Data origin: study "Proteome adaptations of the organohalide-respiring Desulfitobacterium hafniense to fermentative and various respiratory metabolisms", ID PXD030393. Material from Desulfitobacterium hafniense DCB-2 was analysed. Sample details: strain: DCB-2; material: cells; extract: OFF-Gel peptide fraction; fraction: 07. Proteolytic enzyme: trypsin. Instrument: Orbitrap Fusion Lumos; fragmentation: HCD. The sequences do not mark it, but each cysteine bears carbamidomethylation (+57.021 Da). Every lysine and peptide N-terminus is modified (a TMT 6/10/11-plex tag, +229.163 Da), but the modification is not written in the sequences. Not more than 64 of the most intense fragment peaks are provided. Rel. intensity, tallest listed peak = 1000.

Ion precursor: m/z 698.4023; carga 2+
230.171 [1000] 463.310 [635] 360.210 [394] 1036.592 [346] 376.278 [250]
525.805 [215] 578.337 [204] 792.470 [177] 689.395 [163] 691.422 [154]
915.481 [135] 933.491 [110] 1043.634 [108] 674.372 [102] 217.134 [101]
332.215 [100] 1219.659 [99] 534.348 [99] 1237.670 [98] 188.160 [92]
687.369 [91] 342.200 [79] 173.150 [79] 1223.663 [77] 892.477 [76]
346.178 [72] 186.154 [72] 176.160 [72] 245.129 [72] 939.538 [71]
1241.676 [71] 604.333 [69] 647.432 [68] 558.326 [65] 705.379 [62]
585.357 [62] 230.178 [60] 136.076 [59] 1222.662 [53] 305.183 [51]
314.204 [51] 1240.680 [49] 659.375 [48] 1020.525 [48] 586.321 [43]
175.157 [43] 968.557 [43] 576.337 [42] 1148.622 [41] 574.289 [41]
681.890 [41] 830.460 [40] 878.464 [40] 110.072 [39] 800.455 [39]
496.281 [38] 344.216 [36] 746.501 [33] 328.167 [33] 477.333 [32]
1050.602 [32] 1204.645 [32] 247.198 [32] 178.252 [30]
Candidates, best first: no reliable match